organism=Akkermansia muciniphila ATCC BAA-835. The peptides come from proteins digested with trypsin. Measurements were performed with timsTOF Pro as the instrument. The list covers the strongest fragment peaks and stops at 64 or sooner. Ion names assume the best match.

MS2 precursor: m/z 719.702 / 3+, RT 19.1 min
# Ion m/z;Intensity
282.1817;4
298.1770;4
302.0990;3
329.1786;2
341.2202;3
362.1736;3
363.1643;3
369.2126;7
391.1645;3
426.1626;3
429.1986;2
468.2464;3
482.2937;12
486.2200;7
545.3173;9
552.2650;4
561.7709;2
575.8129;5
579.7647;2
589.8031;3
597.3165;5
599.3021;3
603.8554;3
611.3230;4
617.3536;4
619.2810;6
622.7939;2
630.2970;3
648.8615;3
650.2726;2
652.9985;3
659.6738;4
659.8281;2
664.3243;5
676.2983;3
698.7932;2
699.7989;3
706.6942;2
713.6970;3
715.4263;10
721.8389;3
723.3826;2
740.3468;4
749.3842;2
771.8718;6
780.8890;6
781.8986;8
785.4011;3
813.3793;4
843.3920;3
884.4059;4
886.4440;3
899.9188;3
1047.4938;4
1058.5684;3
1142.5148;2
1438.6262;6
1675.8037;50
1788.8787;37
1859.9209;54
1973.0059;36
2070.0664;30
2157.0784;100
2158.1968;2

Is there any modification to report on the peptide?
Modifications to report: none.

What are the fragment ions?
282.1817 int PLA
298.1770 b3
369.2126 b4
482.2937 b5
545.3173 y4
597.3165 b6
664.3243 b13(2+)
713.6970 p-H2O(3+)
715.4263 y6
721.8389 b14(2+)
780.8890 y14(2+)
886.4440 y16-NH3(2+)
899.9188 b17(2+)
1675.8037 y15
1788.8787 y16
1859.9209 y17
1973.0059 y18
2070.0664 y19
2157.0784 p

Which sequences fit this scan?
SPLALDSRPSSDTDVAWALR
Match probability: 0.99
Other possibilities: nothing close
Another precursor seems to contribute: GEDALIVYDDLSK/2 at m/z 719.36, with b3 302.0990, b5 486.2200, b6 599.3021, y6 740.3468